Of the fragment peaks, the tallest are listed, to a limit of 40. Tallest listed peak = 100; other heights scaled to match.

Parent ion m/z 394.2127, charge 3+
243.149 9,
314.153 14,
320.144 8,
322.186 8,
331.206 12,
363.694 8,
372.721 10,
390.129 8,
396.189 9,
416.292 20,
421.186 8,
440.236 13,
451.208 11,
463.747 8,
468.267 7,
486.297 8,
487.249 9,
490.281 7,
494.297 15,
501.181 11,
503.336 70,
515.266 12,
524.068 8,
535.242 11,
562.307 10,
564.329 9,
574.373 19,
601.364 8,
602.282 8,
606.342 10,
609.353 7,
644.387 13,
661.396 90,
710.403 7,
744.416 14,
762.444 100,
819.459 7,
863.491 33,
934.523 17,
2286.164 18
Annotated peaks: [(416.292, "y(3)"), (503.336, "y(4)"), (574.373, "y(5)"), (661.396, "y(6)"), (331.206, "y(6)²⁺"), (762.444, "y(7)"), (863.491, "y(8)"), (934.523, "y(9)"), (486.297, "y(4)-NH3"), (372.721, "y(7)-H2O²⁺")]
Peptide matches:
  VM(+15.99)ATTSASLKR - 0.99
PTMs: oxidation on M2
Chemical formula: C48H89N15O17S
Precursor error: -10.1 ppm
Explained intensity: 56%
Bond coverage: 7 of 10
Species: Homo sapiens
Order not shown by the fragments: V1-M2, L9-R11

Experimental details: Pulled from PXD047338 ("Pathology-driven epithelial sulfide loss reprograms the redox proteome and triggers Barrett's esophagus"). Sample source (organism): Homo sapiens. Sample details: material: esophageal biopsy. Cleaved with trypsin. MS/MS acquired on timsTOF Pro 2.